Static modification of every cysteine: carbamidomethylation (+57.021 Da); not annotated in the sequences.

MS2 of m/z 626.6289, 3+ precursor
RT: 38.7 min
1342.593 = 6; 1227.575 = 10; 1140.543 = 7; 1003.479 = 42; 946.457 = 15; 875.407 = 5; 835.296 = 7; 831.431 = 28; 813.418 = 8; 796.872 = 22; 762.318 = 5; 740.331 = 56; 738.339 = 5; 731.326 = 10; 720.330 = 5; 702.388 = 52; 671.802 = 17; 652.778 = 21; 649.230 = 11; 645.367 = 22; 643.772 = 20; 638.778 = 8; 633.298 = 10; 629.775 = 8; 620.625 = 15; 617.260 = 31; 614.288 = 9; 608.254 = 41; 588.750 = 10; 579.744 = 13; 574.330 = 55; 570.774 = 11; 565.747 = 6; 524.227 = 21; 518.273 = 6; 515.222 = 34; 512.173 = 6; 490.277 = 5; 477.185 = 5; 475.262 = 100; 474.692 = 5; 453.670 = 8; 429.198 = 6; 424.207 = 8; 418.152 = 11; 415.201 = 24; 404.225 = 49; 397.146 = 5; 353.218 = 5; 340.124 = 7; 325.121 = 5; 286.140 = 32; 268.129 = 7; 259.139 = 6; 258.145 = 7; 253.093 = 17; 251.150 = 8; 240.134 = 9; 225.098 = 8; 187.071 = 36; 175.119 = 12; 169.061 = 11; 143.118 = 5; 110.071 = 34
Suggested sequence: EGVIHDSHGDEGAVAGATR
Probability correct: 99%
PTMs: none | Elemental formula: C76H120N26O30 | Calculated mass: 1876.8664 Da | Error: -0.8 ppm | Explained intensity: 88% | Cleavages seen: 15 of 18 | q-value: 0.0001 | From protein: Hut operon positive regulatory protein (GQ588_09590, A0A857DL60) | Location: 65-83 | Neutral mass: 1876.865 Da | Order taken from the database: E1-G2, G16-T18
Assignments:
1342.593 = 6 = y14; 1227.575 = 10 = y13; 1140.543 = 7 = y12; 1003.479 = 42 = y11; 946.457 = 15 = y10; 875.407 = 5 = b8; 835.296 = 7 = unassigned; 831.431 = 28 = y9; 813.418 = 8 = y9-H2O; 796.872 = 22 = y16²⁺; 762.318 = 5 = unassigned; 740.331 = 56 = y15²⁺; 738.339 = 5 = b7; 731.326 = 10 = y15-H2O²⁺; 720.330 = 5 = b7-H2O; 702.388 = 52 = y8; 671.802 = 17 = y14²⁺; 652.778 = 21 = b13²⁺; 649.230 = 11 = unassigned; 645.367 = 22 = y7; 643.772 = 20 = b13-H2O²⁺; 638.778 = 8 = unassigned; 633.298 = 10 = b6-H2O; 629.775 = 8 = unassigned; 620.625 = 15 = p-H2O³⁺; 617.260 = 31 = b12²⁺; 614.288 = 9 = y13²⁺; 608.254 = 41 = b12-H2O²⁺; 588.750 = 10 = b11²⁺; 579.744 = 13 = b11-H2O²⁺; 574.330 = 55 = y6; 570.774 = 11 = y12²⁺; 565.747 = 6 = unassigned; 524.227 = 21 = b10²⁺; 518.273 = 6 = b5-H2O; 515.222 = 34 = b10-H2O²⁺; 512.173 = 6 = unassigned; 490.277 = 5 = unassigned; 477.185 = 5 = int HDSH; 475.262 = 100 = y5; 474.692 = 5 = unassigned; 453.670 = 8 = unassigned; 429.198 = 6 = b8-H2O²⁺; 424.207 = 8 = unassigned; 418.152 = 11 = unassigned; 415.201 = 24 = unassigned; 404.225 = 49 = y4; 397.146 = 5 = int DSHG; 353.218 = 5 = unassigned; 340.124 = 7 = int HDS; 325.121 = 5 = unassigned; 286.140 = 32 = b3; 268.129 = 7 = b3-H2O; 259.139 = 6 = y2-NH3; 258.145 = 7 = a3; 253.093 = 17 = int HD; 251.150 = 8 = int IH; 240.134 = 9 = unassigned; 225.098 = 8 = int SH; 187.071 = 36 = b2; 175.119 = 12 = y1; 169.061 = 11 = b2-H2O; 143.118 = 5 = unassigned; 110.071 = 34 = H immonium

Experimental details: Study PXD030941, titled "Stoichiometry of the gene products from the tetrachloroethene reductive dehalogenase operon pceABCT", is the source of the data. Derived from Dehalobacter restrictus. Enzyme: trypsin. Mass spectrometer: Orbitrap Exploris 480. Fragmentation method: HCD.